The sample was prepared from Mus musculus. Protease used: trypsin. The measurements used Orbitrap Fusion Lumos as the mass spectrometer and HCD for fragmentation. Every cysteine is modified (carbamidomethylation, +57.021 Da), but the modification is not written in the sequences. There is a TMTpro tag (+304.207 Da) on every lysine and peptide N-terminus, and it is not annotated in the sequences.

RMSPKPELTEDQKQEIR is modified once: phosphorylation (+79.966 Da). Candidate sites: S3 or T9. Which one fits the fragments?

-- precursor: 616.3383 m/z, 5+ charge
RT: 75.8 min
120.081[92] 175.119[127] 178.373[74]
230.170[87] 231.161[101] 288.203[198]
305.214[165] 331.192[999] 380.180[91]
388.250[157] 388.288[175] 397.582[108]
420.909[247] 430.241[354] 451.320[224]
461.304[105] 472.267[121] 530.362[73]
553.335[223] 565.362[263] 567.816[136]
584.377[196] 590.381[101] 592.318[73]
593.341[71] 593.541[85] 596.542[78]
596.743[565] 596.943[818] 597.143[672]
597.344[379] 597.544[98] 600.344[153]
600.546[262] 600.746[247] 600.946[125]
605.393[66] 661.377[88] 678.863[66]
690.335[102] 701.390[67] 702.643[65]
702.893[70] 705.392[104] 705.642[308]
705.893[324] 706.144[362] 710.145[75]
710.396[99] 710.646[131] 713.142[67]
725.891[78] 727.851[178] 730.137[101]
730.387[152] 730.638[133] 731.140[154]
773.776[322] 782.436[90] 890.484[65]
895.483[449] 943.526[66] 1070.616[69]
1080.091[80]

The modification sits at S3, so the peptide is RMS(ph)PKPELTEDQKQEIR. Placement on S3 fits b5 3+ at 430.241, y14 3+ at 773.776 and y12 2+ at 895.483; placement on T9 does not.

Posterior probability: 0.99
Peaks accounted for: 175.119: y1; 231.161: b1 2+; 288.203: y2; 305.214: intact tag; 331.192: b3-H3PO4 2+; 380.180: b3 2+; 430.241: b5 3+; 553.335: y6 2+; 596.743: parent-H3PO4 5+; 596.943: parent-H3PO4 5+ iso1; 597.143: parent-H3PO4 5+ iso2; 597.344: parent-H3PO4 5+ iso3; 661.377: b3-H3PO4; 725.891: y9 2+; 773.776: y14 3+; 782.436: y10 2+; 895.483: y12 2+